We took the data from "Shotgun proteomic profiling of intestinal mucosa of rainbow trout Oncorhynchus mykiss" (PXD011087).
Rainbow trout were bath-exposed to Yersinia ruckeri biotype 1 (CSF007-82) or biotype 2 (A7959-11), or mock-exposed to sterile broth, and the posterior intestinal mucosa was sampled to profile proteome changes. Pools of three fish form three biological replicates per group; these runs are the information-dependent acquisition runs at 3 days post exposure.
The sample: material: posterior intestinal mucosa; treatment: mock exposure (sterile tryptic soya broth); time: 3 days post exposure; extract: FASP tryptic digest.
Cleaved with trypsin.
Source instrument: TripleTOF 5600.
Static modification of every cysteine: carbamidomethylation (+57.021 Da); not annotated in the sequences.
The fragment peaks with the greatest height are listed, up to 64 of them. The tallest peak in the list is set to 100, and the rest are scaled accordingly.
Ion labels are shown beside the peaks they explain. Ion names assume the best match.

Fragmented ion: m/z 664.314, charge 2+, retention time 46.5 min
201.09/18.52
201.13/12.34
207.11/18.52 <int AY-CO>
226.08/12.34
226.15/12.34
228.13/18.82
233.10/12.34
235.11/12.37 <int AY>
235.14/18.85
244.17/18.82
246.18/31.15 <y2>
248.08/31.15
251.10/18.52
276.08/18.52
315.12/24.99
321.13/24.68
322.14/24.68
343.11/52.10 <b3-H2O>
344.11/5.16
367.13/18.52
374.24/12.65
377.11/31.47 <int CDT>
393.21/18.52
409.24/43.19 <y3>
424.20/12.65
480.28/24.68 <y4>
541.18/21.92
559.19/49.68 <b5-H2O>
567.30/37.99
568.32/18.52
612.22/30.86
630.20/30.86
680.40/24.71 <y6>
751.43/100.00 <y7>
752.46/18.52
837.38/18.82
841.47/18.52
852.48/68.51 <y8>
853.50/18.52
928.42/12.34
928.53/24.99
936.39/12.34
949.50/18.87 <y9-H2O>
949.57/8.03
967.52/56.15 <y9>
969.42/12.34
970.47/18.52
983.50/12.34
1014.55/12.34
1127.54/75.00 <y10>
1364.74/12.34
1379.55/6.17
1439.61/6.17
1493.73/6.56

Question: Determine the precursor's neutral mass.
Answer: Multiplying (m/z − 1.00728) by 2 gives a neutral mass of 1326.613 Da.

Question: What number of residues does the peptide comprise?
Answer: It contains 12 residues.

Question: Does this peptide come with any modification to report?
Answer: No modification to report.

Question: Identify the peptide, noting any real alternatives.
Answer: EACDTALSAYVK 99%

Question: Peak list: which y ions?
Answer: y2, y3, y4, y6, y7, y8, y9 and y10.

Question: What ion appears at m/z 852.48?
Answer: It is y8 at m/z 852.48: the last 8 residues (TALSAYVK), charge 1+.

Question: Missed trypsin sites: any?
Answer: No, none.